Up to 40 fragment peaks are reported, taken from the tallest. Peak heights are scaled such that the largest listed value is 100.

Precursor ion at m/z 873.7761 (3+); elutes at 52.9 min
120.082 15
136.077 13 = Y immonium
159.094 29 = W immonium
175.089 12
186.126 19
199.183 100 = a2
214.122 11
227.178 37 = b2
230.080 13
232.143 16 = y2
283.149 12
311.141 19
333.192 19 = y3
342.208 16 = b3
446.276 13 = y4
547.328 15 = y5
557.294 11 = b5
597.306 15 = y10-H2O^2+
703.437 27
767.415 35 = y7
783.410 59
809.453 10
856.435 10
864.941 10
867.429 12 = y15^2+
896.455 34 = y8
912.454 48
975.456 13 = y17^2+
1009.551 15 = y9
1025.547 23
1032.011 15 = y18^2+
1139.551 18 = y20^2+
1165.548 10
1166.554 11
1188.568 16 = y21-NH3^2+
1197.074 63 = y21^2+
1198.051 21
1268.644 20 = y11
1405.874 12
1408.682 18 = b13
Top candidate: IIDSQLSEHQAEGW[Oxidation]LEGYTLTGR
Estimated probability: 0.65
Other contenders: none found
Neutral mass: 2618.306 Da

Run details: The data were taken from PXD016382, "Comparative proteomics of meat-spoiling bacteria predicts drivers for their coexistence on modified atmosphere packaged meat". Sample details: material: bacterial cells; medium: meat simulation medium; time: exponential growth phase. Digest: trypsin. Recorded with HCD fragmentation (instrument: Q Exactive HF-X).